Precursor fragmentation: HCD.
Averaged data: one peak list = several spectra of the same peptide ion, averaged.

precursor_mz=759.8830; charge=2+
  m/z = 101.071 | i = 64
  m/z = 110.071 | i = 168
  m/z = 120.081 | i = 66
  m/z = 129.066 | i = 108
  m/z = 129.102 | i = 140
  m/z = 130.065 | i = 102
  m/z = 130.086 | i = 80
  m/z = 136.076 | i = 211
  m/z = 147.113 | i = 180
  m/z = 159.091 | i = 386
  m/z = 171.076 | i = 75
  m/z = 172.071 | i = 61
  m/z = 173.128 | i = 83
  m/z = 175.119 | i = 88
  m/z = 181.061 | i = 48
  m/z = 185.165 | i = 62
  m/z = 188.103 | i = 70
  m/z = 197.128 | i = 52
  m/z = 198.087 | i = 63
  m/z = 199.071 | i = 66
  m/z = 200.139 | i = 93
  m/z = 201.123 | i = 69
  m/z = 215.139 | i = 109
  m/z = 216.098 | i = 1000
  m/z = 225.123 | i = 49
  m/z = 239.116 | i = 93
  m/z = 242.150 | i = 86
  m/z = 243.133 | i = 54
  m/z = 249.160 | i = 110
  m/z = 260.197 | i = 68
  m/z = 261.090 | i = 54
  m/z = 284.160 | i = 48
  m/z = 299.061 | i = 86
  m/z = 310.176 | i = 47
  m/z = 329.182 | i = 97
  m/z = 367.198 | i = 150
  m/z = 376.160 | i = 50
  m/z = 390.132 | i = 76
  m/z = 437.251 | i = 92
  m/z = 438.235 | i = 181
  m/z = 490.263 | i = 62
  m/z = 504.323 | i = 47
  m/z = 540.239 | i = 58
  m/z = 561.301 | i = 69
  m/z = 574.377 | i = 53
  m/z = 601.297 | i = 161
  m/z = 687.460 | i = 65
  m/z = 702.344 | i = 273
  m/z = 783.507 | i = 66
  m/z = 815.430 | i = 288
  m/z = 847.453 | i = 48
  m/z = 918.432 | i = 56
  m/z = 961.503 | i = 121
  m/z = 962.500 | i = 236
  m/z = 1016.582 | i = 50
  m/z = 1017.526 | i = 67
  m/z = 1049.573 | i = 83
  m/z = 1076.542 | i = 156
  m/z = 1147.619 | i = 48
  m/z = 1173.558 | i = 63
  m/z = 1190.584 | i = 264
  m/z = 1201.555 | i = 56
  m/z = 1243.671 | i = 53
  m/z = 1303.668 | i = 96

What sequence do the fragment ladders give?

Precursor (2+) at m/z 759.8830: neutral mass 1517.751 Da.

y series, C-terminal end first, starting from the mass of water plus a proton (19.018):
y1 147.113: +128.095 = K
y2 310.176: +163.063 = Y
y3 367.198: +57.022 = G
y4 438.235: +71.037 = A
y5 601.297: +163.062 = Y
y6 702.344: +101.047 = T
y7 815.430: +113.086 = L/I
y8 962.500: +147.070 = F
y9 1076.542: +114.042 = N
y10 1190.584: +114.042 = N
y11 1303.668: +113.084 = L/I
Gap from the last y ion to MH+: 215.09 = a mass that would fit N + T, or Q + S

b ladder, starting at 1.007 for a proton, read from the N-terminus:
b2 216.098: +215.091 = a mass that would fit N + T, or Q + S
b3 329.182: +113.084 = L/I

Result: [215.091 Da]LNNFLTYAGYK, incomplete where a mass is shown. L is written for L/I.

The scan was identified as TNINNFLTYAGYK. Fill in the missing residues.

The gap of 215.091 is TN, calculated 215.091.
Peptide mass: 1517.751 Da (calculated).

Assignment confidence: 99%
What each peak is: b2 at 216.098; y7 at 815.430; y6 at 702.344; y10 at 1190.584; y8 at 962.500; Imm-Y at 136.076; y4 at 438.235; y1 at 147.113; y5 at 601.297; y9 at 1076.542; y3 at 367.198; y1-18 at 129.102; int. LT at 215.139; int. AG at 129.066; b3 at 329.182; y11 at 1303.668; y1-17 at 130.086; a2 at 188.103; Imm-F at 120.081; b2-17 at 199.071; int. AG-28 at 101.071; y10-17 at 1173.558; b2-18 at 198.087; b5-17 at 540.239; int. LT-18 at 197.128; int. NNF at 376.160; y2 at 310.176